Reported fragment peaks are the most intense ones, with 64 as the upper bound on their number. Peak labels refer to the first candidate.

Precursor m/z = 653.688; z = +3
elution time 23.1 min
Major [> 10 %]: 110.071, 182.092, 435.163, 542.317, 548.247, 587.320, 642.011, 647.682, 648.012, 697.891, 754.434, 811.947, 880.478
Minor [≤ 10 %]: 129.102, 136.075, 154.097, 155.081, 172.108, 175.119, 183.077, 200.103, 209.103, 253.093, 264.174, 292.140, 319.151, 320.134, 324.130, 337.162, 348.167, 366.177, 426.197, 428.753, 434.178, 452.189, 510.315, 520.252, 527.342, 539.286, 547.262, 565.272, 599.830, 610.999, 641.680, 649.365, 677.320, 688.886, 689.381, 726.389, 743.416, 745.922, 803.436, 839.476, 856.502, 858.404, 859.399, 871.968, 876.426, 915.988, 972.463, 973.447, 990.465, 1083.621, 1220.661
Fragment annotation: 697.891 = y12++, 648.012 = precursor-NH3+++, 647.682 = precursor-H2O+++, 587.320 = y15+++, 811.947 = y14++, 754.434 = y13++, 880.478 = y15++, 435.163 = b4-NH3, 542.317 = y9++, 110.071 = immonium H, 182.092 = b2-H2O, 548.247 = b5-NH3, 175.119 = y1, 253.093 = internal HD, 434.178 = b4-H2O, 743.416 = y6, 320.134 = b3-NH3, 527.342 = y4, 726.389 = y6-NH3, 264.174 = y4++, 366.177 = internal HDI, 565.272 = b5, 547.262 = b5-H2O, 689.381 = y12-NH3++, 337.162 = b3, 452.189 = b4, 319.151 = b3-H2O, 839.476 = y7-NH3, 172.108 = a2, 610.999 = y16+++, 856.502 = y7, 1083.621 = y9, 539.286 = internal PVDNI, 871.968 = y15-NH3++, 803.436 = y14-NH3++, 599.830 = y10++, 426.197 = internal PVDN, 428.753 = y7++, 876.426 = b8, 510.315 = y4-NH3, 649.365 = y11++, 990.465 = b9, 209.103 = internal AH, 688.886 = y12-H2O++, 200.103 = b2, 324.130 = internal AHD, 745.922 = y13-NH3++, 972.463 = b9-H2O, 859.399 = b8-NH3, 915.988 = y16++, 183.077 = b2-NH3, 858.404 = b8-H2O
Peptide matches:
1. QAHDIPVDNIISEPVRR: secure, 99%
Formula: C84H139N27O27
From protein: mannose-1-phosphate guanylyltransferase (Amuc_1192, B2URD2)
Position in protein: 69-85
Species: Akkermansia muciniphila
Observed mass: 1958.042 Da
Order not shown by the fragments: S12-E13, P14-R16

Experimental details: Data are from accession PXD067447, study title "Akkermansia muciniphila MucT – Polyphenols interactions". The sample was taken from Akkermansia muciniphila ATCC BAA-835. Sample details: strain: MucT (ATCC BAA-835); material: cells; medium: basal medium; treatment: vehicle control; time: 21 h. The protease used was trypsin. Fragmentation was carried out by HCD, with Orbitrap Exploris 480 as the instrument.